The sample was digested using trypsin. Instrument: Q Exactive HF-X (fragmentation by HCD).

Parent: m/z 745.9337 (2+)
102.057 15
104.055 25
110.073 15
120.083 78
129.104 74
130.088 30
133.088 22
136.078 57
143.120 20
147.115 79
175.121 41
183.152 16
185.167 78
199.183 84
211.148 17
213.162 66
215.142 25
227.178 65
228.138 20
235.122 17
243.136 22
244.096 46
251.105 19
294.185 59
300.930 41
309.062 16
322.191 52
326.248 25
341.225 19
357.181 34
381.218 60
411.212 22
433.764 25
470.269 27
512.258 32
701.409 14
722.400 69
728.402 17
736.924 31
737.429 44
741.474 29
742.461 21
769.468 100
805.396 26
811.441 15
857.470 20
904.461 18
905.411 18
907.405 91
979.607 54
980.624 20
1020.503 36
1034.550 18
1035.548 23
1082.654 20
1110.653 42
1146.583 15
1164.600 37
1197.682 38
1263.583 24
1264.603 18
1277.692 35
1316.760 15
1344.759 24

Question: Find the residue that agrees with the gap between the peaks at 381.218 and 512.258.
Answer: The residue mass of methionine (M) is 131.040, which matches the gap of 131.040.

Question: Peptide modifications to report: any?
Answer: No modification to report.

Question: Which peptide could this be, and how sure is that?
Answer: RILGETVPLMSFK - secure, 99%

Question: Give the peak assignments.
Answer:
- 769.468: b7
- 147.115: y1
- 120.083: immonium F
- 129.104: y1-H2O
- 722.400: y6
- 381.218: y3
- 294.185: y2
- 979.607: b9
- 737.429: p-H2O^2 iso1
- 1110.653: b10
- 1197.682: b11
- 512.258: y4
- 736.924: p-H2O^2
- 130.088: y1-NH3
- 741.474: a7
- 433.764: b8^2
- 104.055: immonium M
- 1344.759: b12
- 1082.654: a10
- 1316.760: a12
- 102.057: immonium E

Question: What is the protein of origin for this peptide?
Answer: Septum site-determining protein MinD (minD, A0AAW9JUJ1, Carnobacterium maltaromaticum), residues 237 to 249.

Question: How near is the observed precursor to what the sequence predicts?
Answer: The m/z should be 745.9236 in theory, so the error is +13.5 ppm.

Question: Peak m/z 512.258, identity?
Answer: The peak at m/z 512.258 is y4: the last 4 residues (MSFK), charge 1+.